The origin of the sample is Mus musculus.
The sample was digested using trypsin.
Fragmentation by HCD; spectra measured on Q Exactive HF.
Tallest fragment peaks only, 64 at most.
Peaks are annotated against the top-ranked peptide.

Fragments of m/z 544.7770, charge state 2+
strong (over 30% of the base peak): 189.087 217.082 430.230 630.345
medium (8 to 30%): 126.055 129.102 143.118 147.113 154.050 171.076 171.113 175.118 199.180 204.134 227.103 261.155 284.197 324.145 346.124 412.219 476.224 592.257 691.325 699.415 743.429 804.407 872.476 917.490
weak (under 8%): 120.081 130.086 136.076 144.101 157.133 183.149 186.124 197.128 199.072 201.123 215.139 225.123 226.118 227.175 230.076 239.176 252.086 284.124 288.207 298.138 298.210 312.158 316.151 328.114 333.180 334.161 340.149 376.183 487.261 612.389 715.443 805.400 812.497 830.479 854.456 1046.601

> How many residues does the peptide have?
It contains 10 residues.

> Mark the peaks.
y(1)+ = 147.113 | y(2)+ = 204.134 | y(3)+ = 333.180 | y(4)+ = 430.230 | y(6)+ = 630.345 | y(7)+ = 743.429 | y(8)+ = 872.476 | b(2)+ = 217.082 | b(3)+ = 346.124 | y(1)-H2O+ = 129.102 | y(1)-NH3+ = 130.086 | y(2)-H2O+ = 186.124 | y(3)-NH3+ = 316.151 | y(4)-H2O+ = 412.219 | y(8)-H2O+ = 854.456 | b(2)-H2O+ = 199.072 | b(3)-H2O+ = 328.114 | a(2)+ = 189.087 | internal LS = 201.123 | internal PE = 227.103 | internal PEG = 284.124

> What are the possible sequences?
* SEELSLPEGK (0.99)

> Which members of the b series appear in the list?
b2 and b3.

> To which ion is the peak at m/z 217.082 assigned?
That's b(2)+ at m/z 217.082, in other words the first 2 residues (SE), charge 1+.